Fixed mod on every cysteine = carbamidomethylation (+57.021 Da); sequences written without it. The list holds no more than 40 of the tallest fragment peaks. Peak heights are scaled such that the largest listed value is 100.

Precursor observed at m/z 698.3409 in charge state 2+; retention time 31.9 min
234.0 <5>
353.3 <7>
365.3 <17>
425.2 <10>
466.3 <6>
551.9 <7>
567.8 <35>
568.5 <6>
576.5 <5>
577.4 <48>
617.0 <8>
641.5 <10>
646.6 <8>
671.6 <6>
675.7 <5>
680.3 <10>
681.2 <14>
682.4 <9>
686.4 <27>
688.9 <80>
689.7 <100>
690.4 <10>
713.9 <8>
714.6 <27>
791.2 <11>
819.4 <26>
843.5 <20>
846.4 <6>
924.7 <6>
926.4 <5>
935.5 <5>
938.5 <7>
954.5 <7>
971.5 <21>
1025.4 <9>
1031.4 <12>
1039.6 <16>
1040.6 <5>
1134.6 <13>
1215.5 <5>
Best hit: NFYQEHPDLAR(+6)
Estimated probability: 99%
Elemental formula: C56[13C]6H88N18O19
Explained intensity: 55%
Backbone bonds with an ion: 8 of 10
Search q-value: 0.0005
Measured neutral mass: 1394.667 Da
Labelled peaks: y3 = 365.3 | y5 = 577.4 | y6 = 714.6 | y7 = 843.5 | y8 = 971.5 | y9 = 1134.6 | y9^2 = 567.8 | y10^2 = 641.5 | b3 = 425.2 | b6 = 819.4 | b8 = 1031.4 | b10 = 1215.5 | y8-NH3 = 954.5 | precursor-H2O^2 = 689.7

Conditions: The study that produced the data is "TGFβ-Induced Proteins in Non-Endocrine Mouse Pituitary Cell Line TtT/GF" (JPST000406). Organism of origin: Mus musculus. Proteolytic enzyme: trypsin. For these measurements the instrument was LTQ Orbitrap. Fragment tolerance: 0.5 m/z.